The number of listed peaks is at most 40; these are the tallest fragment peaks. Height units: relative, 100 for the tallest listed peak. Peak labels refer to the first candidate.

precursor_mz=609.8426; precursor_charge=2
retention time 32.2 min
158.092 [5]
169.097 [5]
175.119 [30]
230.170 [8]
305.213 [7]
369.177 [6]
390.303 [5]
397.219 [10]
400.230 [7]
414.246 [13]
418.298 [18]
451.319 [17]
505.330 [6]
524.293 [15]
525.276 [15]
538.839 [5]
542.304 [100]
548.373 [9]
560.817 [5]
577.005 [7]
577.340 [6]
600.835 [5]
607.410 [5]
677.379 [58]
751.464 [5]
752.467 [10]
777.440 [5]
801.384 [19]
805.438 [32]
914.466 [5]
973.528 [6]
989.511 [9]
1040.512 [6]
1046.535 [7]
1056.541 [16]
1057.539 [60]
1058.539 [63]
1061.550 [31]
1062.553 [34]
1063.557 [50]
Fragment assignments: 175.119 is y1 +R; 414.246 is y4 +PAA; 542.304 is y5 +Q; 801.384 is y8 +SGD; 418.298 is b1 +[+304.2071]-L; 505.330 is b2 +S; 677.379 is b4 +GD; 805.438 is b5 +Q; 973.528 is b7 +PA; 158.092 is y1-17; 397.219 is y4-17; 525.276 is y5-17; 390.303 is a1; 777.440 is a5; 600.835 is prec-18^2; 169.097 is internal PA; 305.213 is intact tag
Leading candidate: [+304.2071]-LSGDQPAAR (confidence 99%)
Molecular formula: C45[13C]7H88N14[15N]2O17; Calculated mass: 1217.6689 Da; Precursor error: +1.4 ppm; Share of listed intensity explained: 47%; Bond coverage: 6 of 8; From protein: Treacle protein (TCOF1, Q13428); Residues: 1349-1357; Order taken from the database: G3-D4, P6-A7

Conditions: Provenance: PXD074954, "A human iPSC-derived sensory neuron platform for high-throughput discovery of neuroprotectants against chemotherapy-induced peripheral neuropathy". Sample species: Homo sapiens. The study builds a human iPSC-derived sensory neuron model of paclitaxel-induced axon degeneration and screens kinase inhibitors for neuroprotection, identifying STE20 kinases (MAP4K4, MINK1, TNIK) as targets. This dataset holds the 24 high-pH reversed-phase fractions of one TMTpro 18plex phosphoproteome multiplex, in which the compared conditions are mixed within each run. Sample details: run type: fraction series; extract: Fe-NTA phosphopeptide enrichment; fraction: 19. Digestion: trypsin. For these measurements the instrument was Orbitrap Ascend and fragmentation was done by HCD.